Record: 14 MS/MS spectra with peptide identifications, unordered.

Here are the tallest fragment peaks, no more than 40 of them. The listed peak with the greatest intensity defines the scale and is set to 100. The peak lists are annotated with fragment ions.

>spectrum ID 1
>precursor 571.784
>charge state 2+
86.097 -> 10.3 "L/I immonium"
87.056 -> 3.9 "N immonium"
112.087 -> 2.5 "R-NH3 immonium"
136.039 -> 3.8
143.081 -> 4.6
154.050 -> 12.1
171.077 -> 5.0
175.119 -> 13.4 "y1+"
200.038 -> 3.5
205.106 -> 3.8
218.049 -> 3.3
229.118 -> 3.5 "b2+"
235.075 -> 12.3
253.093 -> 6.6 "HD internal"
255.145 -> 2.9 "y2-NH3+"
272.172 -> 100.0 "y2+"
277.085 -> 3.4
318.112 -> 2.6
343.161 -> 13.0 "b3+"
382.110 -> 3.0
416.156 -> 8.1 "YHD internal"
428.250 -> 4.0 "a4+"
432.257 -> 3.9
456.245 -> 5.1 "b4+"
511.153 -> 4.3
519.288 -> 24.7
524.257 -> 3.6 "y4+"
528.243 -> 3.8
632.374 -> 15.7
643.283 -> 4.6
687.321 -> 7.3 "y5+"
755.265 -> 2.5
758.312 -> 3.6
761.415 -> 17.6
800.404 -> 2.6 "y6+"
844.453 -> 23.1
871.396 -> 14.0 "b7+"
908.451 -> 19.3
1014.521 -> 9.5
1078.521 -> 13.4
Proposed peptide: LDNLYHDPR (almost certain)

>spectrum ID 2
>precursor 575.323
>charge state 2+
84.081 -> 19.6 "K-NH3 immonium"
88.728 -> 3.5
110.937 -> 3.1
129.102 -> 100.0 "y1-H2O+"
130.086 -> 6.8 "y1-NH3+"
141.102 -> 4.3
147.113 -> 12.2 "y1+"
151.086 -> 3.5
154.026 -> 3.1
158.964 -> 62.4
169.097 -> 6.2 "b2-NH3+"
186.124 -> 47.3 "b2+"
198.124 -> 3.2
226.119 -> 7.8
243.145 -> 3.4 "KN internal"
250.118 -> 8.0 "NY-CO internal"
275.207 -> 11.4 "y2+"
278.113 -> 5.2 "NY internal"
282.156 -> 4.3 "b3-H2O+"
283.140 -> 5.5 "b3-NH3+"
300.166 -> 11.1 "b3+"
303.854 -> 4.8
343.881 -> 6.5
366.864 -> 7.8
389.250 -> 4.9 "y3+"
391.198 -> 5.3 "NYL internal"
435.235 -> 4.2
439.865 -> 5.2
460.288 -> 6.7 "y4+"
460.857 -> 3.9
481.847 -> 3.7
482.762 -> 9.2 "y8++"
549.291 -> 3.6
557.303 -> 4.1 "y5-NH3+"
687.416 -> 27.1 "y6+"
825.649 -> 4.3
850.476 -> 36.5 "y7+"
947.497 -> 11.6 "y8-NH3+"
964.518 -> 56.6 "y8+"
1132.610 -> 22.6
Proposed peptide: GKNYLNANKK (almost certain)

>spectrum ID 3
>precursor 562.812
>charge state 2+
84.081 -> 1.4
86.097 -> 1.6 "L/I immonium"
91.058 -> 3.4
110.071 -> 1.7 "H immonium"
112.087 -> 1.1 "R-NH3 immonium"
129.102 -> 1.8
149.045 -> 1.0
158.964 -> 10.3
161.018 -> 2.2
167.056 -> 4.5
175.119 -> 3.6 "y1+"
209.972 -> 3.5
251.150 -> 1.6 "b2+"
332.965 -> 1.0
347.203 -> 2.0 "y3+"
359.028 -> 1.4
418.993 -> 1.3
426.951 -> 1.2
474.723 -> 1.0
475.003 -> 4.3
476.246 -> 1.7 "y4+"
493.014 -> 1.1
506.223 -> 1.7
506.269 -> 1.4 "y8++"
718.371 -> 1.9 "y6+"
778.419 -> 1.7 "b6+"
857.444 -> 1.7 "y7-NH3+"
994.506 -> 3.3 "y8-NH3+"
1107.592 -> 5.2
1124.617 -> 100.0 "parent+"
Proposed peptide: IHRLEEATR (highly likely)

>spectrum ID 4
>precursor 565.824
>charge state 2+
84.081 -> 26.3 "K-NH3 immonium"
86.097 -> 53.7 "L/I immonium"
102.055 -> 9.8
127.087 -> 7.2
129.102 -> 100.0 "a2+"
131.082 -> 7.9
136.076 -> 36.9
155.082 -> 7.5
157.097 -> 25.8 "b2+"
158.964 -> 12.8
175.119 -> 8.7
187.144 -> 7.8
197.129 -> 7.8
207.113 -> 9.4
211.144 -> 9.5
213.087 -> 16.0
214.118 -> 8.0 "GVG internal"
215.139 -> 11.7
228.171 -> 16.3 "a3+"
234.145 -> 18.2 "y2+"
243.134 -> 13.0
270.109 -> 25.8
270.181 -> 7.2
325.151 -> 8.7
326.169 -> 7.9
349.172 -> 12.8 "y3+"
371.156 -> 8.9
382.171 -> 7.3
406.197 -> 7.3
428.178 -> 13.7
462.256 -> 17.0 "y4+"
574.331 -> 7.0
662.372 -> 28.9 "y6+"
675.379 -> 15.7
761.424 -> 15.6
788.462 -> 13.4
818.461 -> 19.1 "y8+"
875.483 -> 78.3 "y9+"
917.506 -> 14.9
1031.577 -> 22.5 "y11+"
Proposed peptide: VGVGGVTVIDSK (almost certain)

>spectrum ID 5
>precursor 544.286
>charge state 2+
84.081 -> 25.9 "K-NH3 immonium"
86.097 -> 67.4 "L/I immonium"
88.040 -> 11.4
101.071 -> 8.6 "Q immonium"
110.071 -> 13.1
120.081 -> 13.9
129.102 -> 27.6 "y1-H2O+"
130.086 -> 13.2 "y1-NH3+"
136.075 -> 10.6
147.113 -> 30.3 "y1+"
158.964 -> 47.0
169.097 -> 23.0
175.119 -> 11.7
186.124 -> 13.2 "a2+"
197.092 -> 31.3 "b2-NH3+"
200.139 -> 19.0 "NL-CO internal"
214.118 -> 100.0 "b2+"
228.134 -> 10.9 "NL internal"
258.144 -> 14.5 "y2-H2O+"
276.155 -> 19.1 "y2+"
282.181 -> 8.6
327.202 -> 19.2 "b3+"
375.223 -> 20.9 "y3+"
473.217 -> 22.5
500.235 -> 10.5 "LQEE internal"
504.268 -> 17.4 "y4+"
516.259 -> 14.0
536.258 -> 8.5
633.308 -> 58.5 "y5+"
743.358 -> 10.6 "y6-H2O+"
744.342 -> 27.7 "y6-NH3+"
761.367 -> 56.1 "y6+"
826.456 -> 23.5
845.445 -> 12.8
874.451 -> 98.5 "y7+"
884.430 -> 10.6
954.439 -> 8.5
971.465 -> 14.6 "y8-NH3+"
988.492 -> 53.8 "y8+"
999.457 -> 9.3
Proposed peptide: VNLQEEVEK (almost certain)

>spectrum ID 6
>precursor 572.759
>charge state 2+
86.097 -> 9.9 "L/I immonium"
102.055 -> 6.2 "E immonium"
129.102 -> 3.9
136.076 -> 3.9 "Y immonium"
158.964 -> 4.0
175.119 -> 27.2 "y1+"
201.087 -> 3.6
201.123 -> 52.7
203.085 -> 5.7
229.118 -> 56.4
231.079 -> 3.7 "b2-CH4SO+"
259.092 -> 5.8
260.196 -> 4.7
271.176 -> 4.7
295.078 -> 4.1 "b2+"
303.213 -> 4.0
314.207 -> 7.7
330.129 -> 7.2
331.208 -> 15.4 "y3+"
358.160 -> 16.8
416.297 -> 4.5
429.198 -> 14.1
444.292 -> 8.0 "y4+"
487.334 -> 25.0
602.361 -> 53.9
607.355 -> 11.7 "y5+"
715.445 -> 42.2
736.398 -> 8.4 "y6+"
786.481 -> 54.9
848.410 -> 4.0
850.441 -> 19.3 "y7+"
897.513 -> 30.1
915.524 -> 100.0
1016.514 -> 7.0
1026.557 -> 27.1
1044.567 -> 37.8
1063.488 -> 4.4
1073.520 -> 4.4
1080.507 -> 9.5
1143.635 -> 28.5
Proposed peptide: M(ox)M(ox)NEYIGVR (highly likely)

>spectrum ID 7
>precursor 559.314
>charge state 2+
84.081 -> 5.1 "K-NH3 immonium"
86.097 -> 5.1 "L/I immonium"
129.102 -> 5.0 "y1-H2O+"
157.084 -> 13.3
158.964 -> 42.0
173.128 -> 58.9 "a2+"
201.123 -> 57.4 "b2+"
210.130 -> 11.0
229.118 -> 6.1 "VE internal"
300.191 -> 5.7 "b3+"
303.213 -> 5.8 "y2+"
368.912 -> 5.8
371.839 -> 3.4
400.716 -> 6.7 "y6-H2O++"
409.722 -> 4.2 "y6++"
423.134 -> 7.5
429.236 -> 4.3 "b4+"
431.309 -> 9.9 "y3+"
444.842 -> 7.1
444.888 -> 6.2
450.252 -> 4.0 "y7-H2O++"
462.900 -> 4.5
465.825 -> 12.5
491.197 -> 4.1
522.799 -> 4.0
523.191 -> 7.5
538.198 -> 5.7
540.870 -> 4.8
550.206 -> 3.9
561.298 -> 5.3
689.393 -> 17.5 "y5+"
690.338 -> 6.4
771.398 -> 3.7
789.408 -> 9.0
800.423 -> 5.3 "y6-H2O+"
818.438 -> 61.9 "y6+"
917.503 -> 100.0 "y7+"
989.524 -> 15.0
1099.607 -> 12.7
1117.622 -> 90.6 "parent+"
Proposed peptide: SLVEEEKRK (almost certain)

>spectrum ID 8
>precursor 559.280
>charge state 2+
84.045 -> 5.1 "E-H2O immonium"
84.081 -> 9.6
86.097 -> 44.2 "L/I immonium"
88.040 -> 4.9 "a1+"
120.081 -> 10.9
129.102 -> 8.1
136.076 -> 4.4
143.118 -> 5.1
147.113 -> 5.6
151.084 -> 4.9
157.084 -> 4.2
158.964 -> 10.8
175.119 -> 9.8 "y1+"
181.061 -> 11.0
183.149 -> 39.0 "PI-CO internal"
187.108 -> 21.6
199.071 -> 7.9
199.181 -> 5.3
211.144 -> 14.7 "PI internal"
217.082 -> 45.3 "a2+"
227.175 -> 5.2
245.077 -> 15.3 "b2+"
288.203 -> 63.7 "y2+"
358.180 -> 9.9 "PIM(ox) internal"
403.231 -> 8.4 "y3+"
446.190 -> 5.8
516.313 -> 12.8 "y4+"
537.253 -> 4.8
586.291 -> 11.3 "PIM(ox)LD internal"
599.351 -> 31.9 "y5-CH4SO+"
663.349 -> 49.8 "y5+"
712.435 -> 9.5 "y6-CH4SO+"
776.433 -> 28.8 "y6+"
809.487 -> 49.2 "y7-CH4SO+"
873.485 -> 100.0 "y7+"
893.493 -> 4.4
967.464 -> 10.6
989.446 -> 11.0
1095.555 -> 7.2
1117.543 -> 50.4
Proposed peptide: DEPIM(ox)LDLR (almost certain)

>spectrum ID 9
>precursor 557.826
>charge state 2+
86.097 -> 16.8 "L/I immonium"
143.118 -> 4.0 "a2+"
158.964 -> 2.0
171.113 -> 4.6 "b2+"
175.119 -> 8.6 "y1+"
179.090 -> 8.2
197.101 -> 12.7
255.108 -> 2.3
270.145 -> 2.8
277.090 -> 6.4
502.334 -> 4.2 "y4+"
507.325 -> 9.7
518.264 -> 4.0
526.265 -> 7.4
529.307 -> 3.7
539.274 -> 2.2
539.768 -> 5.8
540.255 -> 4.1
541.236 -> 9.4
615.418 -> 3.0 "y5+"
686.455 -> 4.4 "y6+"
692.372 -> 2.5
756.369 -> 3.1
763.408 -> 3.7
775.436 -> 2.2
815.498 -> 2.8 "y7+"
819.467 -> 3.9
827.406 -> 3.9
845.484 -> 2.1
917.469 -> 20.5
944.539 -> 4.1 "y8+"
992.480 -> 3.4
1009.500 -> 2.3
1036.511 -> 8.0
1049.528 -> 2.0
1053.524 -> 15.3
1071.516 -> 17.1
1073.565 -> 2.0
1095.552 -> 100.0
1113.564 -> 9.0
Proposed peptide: VAEEAIITIR (almost certain)

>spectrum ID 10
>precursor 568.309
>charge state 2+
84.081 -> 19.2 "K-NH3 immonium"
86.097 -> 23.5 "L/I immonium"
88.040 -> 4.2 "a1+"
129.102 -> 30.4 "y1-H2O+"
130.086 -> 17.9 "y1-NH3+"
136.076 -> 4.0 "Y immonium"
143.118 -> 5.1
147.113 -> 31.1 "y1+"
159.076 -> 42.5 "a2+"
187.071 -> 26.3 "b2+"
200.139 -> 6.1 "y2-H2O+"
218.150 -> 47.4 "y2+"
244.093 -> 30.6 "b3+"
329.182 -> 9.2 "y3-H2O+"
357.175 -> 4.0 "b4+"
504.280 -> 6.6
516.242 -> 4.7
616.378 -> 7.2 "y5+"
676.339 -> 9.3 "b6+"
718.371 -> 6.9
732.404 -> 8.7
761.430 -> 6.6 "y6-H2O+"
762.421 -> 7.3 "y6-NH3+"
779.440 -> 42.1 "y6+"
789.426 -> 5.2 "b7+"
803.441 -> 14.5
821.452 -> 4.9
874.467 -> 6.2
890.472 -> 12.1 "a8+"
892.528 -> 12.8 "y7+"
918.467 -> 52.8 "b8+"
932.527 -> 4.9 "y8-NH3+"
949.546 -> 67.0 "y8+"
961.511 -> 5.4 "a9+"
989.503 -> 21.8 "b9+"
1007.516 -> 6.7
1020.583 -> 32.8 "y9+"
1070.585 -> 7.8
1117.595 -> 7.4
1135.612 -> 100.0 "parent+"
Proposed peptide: DAGLYRIEAK (almost certain)

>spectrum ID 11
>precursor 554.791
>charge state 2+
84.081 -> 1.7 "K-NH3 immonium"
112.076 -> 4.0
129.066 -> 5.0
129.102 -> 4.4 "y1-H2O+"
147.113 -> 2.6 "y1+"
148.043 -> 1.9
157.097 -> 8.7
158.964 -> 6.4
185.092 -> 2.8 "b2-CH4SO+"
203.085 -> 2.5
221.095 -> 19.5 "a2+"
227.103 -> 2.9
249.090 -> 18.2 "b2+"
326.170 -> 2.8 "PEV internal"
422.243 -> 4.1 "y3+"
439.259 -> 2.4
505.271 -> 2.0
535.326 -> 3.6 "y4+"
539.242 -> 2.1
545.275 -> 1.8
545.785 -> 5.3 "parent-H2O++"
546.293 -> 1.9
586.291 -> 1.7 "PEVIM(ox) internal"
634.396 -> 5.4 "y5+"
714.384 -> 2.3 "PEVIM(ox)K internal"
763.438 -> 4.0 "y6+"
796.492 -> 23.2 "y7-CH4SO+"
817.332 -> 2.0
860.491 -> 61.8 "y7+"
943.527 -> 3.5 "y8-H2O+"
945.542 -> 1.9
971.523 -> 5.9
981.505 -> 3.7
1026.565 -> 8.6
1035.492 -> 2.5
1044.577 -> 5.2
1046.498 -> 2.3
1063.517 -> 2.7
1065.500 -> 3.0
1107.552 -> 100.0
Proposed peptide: M(ox)TPEVIM(ox)KK (almost certain)

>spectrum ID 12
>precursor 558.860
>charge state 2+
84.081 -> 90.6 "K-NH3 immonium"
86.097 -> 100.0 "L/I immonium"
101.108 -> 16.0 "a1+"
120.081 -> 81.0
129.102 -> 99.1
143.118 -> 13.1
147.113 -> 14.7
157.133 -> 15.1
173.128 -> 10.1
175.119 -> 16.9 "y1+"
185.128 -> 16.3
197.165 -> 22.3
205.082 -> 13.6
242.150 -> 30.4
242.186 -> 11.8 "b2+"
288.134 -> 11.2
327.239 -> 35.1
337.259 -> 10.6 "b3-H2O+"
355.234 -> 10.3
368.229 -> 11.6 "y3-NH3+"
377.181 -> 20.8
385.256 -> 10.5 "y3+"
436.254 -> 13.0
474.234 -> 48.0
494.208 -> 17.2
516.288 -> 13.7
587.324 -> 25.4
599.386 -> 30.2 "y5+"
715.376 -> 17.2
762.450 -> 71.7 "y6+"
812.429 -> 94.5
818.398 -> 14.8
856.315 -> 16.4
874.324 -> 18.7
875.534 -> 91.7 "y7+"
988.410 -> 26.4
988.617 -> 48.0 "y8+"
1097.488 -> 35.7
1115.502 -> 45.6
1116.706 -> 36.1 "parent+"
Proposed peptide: KLIYTLPLR (almost certain)

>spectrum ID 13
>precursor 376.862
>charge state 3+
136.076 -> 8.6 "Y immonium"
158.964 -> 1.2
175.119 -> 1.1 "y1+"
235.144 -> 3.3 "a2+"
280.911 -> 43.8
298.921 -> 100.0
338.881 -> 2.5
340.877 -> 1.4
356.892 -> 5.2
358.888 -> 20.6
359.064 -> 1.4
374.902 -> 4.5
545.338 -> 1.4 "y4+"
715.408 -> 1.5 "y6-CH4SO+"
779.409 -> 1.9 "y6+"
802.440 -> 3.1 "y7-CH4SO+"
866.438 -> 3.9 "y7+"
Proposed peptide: YVSSM(ox)LEKR (highly likely)

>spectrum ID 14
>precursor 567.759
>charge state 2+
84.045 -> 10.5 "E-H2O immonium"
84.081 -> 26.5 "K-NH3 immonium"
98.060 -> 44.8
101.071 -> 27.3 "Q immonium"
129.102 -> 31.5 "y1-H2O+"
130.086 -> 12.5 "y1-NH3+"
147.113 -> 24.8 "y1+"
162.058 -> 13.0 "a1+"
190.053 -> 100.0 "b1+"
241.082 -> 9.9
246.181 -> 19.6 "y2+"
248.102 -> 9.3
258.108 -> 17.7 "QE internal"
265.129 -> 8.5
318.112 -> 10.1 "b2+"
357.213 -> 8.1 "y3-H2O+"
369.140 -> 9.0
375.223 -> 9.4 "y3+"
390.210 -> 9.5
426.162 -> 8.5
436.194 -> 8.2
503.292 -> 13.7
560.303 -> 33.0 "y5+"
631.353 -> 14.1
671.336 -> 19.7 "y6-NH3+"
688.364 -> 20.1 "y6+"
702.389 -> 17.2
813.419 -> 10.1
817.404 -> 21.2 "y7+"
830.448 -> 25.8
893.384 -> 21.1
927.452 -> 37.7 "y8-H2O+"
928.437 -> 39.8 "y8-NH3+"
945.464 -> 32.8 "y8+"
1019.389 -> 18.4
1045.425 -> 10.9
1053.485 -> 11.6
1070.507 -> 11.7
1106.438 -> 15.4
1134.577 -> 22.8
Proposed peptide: (ac)-M(ox)QEQGQEVK (almost certain)

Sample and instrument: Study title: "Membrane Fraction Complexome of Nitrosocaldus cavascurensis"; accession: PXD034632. The sample is from Candidatus Nitrosocaldus cavascurensis. For digestion, trypsin was used. Spectra were acquired on Q Exactive HF. The software merged each recognised isotope cluster into one peak at charge 1.